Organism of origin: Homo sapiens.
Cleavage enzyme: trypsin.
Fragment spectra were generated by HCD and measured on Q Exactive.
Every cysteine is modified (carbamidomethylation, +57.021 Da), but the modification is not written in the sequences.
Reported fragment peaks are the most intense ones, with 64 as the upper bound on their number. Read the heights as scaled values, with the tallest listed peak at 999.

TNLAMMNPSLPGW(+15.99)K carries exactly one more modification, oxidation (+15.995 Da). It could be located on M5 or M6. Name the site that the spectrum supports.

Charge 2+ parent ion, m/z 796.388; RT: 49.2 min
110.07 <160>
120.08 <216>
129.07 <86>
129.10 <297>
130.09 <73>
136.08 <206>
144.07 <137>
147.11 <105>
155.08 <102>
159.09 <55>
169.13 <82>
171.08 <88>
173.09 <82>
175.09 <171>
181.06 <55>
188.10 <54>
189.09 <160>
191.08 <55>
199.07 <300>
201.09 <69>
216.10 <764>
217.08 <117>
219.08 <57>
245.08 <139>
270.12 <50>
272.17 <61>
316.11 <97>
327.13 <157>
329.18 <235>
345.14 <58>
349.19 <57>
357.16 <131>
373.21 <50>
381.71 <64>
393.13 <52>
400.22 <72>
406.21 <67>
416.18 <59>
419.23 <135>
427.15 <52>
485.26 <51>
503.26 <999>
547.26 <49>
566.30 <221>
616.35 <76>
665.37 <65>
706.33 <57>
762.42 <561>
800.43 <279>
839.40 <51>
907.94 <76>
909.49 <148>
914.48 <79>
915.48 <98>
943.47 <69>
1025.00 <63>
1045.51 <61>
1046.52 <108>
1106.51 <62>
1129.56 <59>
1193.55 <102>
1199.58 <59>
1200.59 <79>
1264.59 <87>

The modification sits at M5, so the peptide is TNLAM(+15.99)MNPSLPGW(+15.99)K. b5 at 547.26 and y9 at 1045.51 can be matched with the modification on M5, but not with it on M6.

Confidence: 85%
Annotation:
129.10 → y1-18
130.09 → y1-17
147.11 → y1
159.09 → W immonium
188.10 → a2
199.07 → b2-17
216.10 → b2
329.18 → b3
349.19 → y2
357.16 → PGW(+15.99) internal
393.13 → M(+15.99)MN internal
400.22 → b4
406.21 → y3
485.26 → y4-18
503.26 → y4
547.26 → b5
616.35 → y5
800.43 → y7
914.48 → y8
1045.51 → y9